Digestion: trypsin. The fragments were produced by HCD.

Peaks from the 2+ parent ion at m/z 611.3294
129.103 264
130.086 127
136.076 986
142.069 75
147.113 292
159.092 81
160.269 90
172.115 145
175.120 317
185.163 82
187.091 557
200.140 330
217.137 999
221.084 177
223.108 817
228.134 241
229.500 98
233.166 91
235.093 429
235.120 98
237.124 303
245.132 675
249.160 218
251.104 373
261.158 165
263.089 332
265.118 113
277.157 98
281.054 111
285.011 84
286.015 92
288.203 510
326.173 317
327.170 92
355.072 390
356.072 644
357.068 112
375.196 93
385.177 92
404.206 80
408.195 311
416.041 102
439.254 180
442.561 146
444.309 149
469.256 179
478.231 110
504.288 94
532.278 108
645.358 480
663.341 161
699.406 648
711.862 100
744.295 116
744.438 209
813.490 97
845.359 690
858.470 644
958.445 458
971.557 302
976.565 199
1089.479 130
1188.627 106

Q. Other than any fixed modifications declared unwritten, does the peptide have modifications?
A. None to report.

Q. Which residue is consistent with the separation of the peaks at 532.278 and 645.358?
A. Taking the difference yields 113.080, in agreement with leucine or isoleucine (L/I), residue mass 113.084.

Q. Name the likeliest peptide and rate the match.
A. SYINVIEDLR (confident, 99%)

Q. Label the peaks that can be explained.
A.
- 136.076: imm. Y
- 175.120: y1
- 223.108: a2
- 251.104: b2
- 288.203: y2
- 478.231: b4
- 532.278: y4
- 645.358: y5
- 858.470: y7
- 971.557: y8

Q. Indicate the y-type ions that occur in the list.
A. y1, y2, y4, y5, y7 and y8.

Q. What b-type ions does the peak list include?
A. b2 and b4.

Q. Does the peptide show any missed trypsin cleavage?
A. Zero missed sites.